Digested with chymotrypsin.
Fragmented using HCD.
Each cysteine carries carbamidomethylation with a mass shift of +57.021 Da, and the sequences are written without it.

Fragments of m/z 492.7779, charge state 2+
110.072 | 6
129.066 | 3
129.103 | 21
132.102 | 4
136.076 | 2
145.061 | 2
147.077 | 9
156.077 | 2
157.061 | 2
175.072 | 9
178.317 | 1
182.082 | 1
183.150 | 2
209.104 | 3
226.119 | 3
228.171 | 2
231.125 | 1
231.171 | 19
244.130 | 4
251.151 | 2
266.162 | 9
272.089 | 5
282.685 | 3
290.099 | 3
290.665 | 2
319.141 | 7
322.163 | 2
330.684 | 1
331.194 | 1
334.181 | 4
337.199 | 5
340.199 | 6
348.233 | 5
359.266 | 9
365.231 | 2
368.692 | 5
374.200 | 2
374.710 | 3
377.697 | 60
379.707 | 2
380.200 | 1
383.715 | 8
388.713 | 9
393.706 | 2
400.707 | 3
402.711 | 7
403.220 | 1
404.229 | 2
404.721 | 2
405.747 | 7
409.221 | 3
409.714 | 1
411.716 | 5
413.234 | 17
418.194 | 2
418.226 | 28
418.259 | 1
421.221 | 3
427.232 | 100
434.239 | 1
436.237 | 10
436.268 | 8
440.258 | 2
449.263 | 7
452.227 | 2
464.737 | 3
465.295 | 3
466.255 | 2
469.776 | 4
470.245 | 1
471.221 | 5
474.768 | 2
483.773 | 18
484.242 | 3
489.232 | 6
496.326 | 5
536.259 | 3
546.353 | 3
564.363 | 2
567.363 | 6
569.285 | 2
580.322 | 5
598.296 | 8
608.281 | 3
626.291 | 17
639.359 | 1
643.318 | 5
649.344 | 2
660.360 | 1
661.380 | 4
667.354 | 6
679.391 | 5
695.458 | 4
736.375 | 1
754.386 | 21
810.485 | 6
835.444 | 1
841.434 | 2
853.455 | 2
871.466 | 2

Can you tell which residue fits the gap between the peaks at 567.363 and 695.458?
The match is lysine (K): gap 128.095, residue mass 128.095.

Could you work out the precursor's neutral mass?
With 1.00728 as the proton mass, (m/z − 1.00728) × 2 = 983.541 Da.

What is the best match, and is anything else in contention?
SSDKAHKVL, 0.99

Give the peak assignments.
110.072 imm(H), 132.102 y1, 147.077 a2, 157.061 b2-H2O, 175.072 b2, 209.104 int AH, 228.171 int KV, 231.171 y2, 244.130 int DK, 266.162 int HK, 272.089 b3-H2O, 290.099 b3, 337.199 int KAH, 348.233 y6++, 359.266 y3, 365.231 int HKV, 368.692 b7-H2O++, 377.697 b7++, 405.747 y7++, 418.194 b4, 418.226 b8-H2O++, 427.232 b8++, 436.268 int AHKV, 440.258 y8-H2O++, 449.263 y8++, 452.227 int DKAH, 465.295 int KAHK, 471.221 b5-H2O, 483.773 precursor-H2O++, 489.232 b5, 496.326 y4, 567.363 y5, 598.296 a6, 608.281 b6-H2O, 626.291 b6, 695.458 y6, 736.375 b7-H2O, 754.386 b7, 810.485 y7, 835.444 b8-H2O, 853.455 b8

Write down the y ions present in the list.
y1, y2, y3, y4, y5, y6, y7 and y8.

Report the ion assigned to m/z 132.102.
You are looking at y1 at m/z 132.102, which corresponds to the last residue (L), charge 1+.

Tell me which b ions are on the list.
b2, b3, b4, b5, b6, b7 and b8.

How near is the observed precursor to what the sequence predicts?
Since the calculated m/z is 492.7773, the error works out to +1.3 ppm.